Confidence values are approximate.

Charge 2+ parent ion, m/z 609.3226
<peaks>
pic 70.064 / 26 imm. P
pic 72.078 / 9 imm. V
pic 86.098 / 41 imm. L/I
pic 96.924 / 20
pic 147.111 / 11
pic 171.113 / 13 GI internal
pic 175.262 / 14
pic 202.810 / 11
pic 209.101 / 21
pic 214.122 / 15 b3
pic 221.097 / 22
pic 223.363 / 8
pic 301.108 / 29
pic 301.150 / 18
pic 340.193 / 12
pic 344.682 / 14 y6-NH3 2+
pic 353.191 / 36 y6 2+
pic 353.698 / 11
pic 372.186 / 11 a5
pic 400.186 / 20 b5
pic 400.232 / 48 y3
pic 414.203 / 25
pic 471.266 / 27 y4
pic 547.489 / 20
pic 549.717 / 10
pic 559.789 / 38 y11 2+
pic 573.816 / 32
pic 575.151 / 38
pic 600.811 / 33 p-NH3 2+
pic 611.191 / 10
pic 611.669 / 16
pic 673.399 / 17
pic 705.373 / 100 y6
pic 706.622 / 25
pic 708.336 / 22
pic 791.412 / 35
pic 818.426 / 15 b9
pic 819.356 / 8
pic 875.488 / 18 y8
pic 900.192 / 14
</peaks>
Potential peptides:
#1 VGGEGIPHAPQR (prob. 99%)
Modified residues: none | Formula: C52H84N18O16 | Calculated monoisotopic mass: 1216.6313 Da | Error: -0.5 ppm | Measured neutral mass: 1216.631 Da | Peptide ends: one end was not made by the enzyme

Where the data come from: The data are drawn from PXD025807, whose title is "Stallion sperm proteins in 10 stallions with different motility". The biological source of the sample is Equus caballus. Conditions of this sample: material: spermatozoa; method: reversed-phase UHPLC, positive ESI, Q-TOF, auto MS/MS, label-free. Protein cleavage by trypsin. How were the ions fragmented? By CID.